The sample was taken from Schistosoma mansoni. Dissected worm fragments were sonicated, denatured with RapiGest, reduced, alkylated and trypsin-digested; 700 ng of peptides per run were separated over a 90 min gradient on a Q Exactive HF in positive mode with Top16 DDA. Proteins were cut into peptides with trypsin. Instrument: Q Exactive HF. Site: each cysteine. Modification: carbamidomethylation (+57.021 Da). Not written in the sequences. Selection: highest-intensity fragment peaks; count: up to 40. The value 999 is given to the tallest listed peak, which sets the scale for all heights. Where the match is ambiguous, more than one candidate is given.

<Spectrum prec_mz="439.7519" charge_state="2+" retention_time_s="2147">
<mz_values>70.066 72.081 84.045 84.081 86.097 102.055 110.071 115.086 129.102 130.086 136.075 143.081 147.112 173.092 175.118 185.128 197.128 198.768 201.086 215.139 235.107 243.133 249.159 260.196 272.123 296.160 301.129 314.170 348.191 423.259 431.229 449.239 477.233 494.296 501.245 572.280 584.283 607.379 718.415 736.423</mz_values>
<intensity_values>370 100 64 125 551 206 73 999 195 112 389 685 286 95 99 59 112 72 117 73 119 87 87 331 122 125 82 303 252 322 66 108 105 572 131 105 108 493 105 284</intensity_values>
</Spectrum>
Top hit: AAEIAYIK
Conf.: almost certain, 99%
Intensity explained: 83%
Backbone bonds with an ion: 6 of 7
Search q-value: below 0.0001
Annotation:
115.086  a2+
143.081  b2+
494.296  y4+
86.097  L/I immonium
607.379  y5+
136.075  Y immonium
260.196  y2+
423.259  y3+
314.170  int. AEI
147.112  y1+
736.423  y6+
348.191  int. IAY
102.055  E immonium
129.102  y1-H2O+
84.081  K-NH3 immonium
296.160  int. AEI-H2O
272.123  b3+
235.107  int. AY
201.086  int. AE
130.086  y1-NH3+
718.415  y6-H2O+
477.233  int. EIAY
173.092  int. AE-CO
243.133  int. EI
215.139  int. EI-CO
84.045  E-H2O immonium
185.128  int. IA